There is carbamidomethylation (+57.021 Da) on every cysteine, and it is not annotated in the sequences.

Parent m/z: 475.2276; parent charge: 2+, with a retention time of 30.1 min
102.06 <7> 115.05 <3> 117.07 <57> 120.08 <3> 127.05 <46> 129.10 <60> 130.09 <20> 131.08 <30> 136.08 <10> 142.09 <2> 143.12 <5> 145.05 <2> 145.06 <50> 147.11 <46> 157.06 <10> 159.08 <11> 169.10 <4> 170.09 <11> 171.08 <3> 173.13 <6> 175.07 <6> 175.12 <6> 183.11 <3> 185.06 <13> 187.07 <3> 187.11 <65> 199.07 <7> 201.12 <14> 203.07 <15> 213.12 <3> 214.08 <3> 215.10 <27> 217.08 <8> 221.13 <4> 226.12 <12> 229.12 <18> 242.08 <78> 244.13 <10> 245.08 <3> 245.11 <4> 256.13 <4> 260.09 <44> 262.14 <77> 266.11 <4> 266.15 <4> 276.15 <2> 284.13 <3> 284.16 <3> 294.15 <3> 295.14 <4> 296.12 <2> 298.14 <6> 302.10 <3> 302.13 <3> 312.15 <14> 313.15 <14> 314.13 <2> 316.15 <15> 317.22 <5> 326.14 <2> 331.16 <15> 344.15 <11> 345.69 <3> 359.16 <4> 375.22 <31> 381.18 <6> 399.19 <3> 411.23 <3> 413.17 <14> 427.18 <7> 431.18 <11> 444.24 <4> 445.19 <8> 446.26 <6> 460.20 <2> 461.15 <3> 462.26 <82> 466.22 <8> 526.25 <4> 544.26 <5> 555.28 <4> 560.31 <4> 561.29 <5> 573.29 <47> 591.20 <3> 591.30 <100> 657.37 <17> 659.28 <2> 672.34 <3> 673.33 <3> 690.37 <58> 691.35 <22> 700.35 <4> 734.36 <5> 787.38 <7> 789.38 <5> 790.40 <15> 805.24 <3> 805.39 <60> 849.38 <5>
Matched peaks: 147.11 y1 +K; 262.14 y2 +D; 375.22 y3 +L; 462.26 y4 +S; 591.30 y5 +E; 690.37 y6 +V; 345.69 y6^2+; 805.39 y7 +D; 145.06 b2 +GS; 260.09 b3 +D; 359.16 b4 +V; 129.10 y1-H2O; 130.09 y1-NH3; 244.13 y2-H2O; 245.11 y2-NH3; 444.24 y4-H2O; 573.29 y5-H2O; 787.38 y7-H2O; 127.05 b2-H2O; 242.08 b3-H2O; 117.07 a2; 331.16 a4; 466.22 precursor-H2O^2+; 173.13 int SL-CO; 175.07 int SD-CO; 183.11 int SL-H2O; 185.06 int SD-H2O; 187.11 int DV-CO; 199.07 int ES-H2O; 201.12 int SL; 203.07 int SD; 215.10 int DV; 217.08 int ES; 229.12 int VE; 284.13 int SDV-H2O; 298.14 int VES-H2O; 302.13 int SDV; 316.15 int VES; 326.14 int DVE-H2O; 344.15 int DVE; 431.18 int SDVE; 445.19 int ESLD; 102.06 Imm-E
What it could be: {"GSDVESLDK": 0.99}
Molecular formula: C38H64N10O18 | Monoisotopic mass: 948.4400 Da | Mass error: +0.7 ppm | Backbone bonds with an ion: 7 of 8 | Observed mass: 948.441 Da | Residues the ladder does not order: G1-S2

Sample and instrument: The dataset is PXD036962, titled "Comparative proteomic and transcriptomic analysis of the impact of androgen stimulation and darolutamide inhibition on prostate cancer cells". The sample material stems from Homo sapiens. Peptides were produced with trypsin as the protease. Instrument: Q Exactive Plus, HCD.